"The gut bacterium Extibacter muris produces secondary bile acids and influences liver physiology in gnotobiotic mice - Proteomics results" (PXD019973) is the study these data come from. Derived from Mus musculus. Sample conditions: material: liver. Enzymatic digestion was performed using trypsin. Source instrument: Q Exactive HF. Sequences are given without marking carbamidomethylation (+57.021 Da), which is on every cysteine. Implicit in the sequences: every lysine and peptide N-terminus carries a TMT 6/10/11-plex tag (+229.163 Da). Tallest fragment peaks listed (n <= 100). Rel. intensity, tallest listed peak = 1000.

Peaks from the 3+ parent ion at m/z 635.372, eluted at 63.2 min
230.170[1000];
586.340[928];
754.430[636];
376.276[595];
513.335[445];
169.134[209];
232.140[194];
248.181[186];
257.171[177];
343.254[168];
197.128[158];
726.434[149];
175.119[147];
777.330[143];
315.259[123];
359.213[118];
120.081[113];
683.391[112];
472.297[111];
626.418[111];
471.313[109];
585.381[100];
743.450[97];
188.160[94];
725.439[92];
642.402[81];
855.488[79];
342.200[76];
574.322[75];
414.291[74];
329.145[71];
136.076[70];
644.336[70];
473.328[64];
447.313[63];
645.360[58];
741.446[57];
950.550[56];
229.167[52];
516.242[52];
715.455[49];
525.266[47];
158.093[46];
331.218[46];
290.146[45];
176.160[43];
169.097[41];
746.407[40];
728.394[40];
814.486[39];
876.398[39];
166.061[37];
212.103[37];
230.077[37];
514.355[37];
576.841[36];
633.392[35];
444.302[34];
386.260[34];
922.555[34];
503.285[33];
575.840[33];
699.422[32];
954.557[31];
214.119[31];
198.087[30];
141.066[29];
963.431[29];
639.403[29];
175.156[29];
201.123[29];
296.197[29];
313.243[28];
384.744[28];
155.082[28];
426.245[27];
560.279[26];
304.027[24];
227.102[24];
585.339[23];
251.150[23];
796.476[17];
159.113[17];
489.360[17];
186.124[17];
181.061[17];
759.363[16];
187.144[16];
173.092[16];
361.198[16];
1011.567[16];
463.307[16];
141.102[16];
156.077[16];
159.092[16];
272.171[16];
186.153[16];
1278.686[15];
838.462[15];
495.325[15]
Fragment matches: {"141.102": "internal PA-CO", "169.097": "internal PA", "169.134": "internal PV-CO", "186.124": "internal VN-CO", "197.128": "internal PV", "214.119": "internal VN", "230.077": "internal ND", "230.170": "cleaved tag", "251.150": "internal IH", "257.171": "y2²⁺", "296.197": "internal PVV", "315.259": "a1", "329.145": "internal VND", "343.254": "b1", "376.276": "y1", "414.291": "b2", "471.313": "b3", "495.325": "y2-H2O", "513.335": "y2", "525.266": "internal PVVND", "575.840": "y8²⁺", "586.340": "b4", "626.418": "y3", "683.391": "b5", "726.434": "a6", "741.446": "y4", "754.430": "b6", "838.462": "y5-NH3", "855.488": "y5", "922.555": "a8", "950.550": "b8", "954.557": "y6", "1278.686": "b11"}
Leading candidate: LAGDPAPVVNDIHK - very strong, 99%
Molecular formula: C80[13C]8H144N20[15N]2O24
Calculated monoisotopic mass: 1903.0933 Da
Explained intensity: 63%
Bond coverage: 12 of 13
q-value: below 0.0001
Observed mass: 1903.094 Da
Order taken from the database: P7-V8
Looks chimeric with: EILGTAQSVGCNVDGR (3+, m/z 635.66): y1 175.119, y2 232.140, b2 472.297, y5 560.279, b3 585.381, b4 642.402, b5 743.450, y7 777.330, b6 814.486, y8 876.398, y9 963.431